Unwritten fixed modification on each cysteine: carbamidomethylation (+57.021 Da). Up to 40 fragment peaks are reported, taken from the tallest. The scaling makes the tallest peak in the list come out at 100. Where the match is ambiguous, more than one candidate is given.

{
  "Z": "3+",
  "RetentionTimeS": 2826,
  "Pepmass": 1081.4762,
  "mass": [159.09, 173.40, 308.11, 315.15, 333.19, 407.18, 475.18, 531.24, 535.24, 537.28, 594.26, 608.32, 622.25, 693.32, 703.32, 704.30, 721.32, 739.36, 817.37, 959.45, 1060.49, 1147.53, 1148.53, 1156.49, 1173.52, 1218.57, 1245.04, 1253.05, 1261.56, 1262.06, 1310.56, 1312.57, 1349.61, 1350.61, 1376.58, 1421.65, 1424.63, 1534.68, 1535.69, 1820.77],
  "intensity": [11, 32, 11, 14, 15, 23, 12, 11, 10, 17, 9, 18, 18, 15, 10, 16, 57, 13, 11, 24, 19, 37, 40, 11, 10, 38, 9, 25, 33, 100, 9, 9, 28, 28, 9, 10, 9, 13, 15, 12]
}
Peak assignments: 333.19 y2 +WK; 537.28 y4 +GF; 608.32 y5 +A; 739.36 y6 +M; 959.45 y8 +GY; 1060.49 y9 +T; 1147.53 y10 +S; 1218.57 y11 +A; 1349.61 y12 +M; 1534.68 y15 +GGA; 1261.56 y25²⁺; 315.15 b2 +WQ; 475.18 b3 +C; 622.25 b4 +F; 721.32 b5 +V; 1310.56 b11; 1253.05 y25-NH3²⁺; 594.26 a4; 693.32 a5; 308.11 int. CF; 407.18 int. CFV; 535.24 int. QCFV; 159.09 W immonium; 1148.53 y10 isotope; 1350.61 y12 isotope; 1535.69 y15 isotope
Call: WQCFVPCGAGFLNGNGGAMASTGYMAGFWK
Match confidence: 99%
Modified residues: only the fixed ones
Elemental formula: C146H204N38O39S4
Calculated monoisotopic mass: 3241.4031 Da
Protein: Uncharacterized protein (FEAC_24950, A0A0D8FU75)
Order not shown by the fragments: W1-Q2, P6-F11, L12-N15, G16-A18, G23-Y24, G27-F28, W29-K30

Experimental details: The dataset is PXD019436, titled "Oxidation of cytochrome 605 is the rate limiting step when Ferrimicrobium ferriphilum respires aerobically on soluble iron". Sample from Ferrimicrobium acidiphilum DSM 19497. Sample details: run type: fraction series; strain: DSM 19497; material: cells; fraction: basic reverse phase fraction 07. Enzyme: trypsin. These are HCD spectra acquired on Orbitrap Fusion.